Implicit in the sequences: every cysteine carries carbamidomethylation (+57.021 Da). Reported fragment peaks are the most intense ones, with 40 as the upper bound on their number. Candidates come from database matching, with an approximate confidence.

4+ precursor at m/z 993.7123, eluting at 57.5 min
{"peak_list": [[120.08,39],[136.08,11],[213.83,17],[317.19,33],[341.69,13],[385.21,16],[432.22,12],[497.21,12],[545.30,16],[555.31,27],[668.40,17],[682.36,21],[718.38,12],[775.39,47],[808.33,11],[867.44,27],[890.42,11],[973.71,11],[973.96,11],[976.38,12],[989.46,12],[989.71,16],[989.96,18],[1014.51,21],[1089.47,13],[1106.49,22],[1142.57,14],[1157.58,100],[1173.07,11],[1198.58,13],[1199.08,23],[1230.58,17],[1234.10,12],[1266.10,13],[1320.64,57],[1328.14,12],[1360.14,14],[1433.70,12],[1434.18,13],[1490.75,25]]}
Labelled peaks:
317.19 y3
432.22 y4
545.30 y5
682.36 y6
341.69 y6++
867.44 y8
1014.51 y9
1142.57 y10
1173.07 y20++
1230.58 y21++
1266.10 y22++
1360.14 y24++
808.33 b6
497.21 b8++
1106.49 b9
1198.58 y21-CH4SO++
1234.10 y22-CH4SO++
1328.14 y24-CH4SO++
976.38 b8-NH3
1089.47 b9-NH3
989.46 precursor-NH3++++
120.08 imm F
136.08 imm Y
989.71 precursor-NH3++++ iso1
989.96 precursor-NH3++++ iso2
1199.08 y21-CH4SO++ iso1
Candidate sequences:
1. QDHTYYQGLFSTADLDSM(+15.99)LRNEEVQFGQHLDAAR [highly likely]
Mods: oxidation on M18
Mass error: +0.5 ppm
Bonds covered: 14 of 33
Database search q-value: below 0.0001
Protein's organism: Homo sapiens
Residues whose order the peaks leave open: Q1-Y6, Q7-G8, S11-T12, L15-V24, G27-Q28, A32-R34
Probable co-eluting peptide: AIAELGIYPAVDPLDSTSR (2+), giving b4 385.21, b6 555.31, b7 668.40, y7 775.39, y8 890.42, y11 1157.58, y12 1320.64, y14 1490.75

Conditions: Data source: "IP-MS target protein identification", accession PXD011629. Sample conditions: material: SDS-PAGE gel band of immunoprecipitate; treatment: immunoprecipitation with monoclonal antibody; extract: antibody pull-down, in-gel digest. Proteolytic enzyme: trypsin. The method of fragmentation was HCD.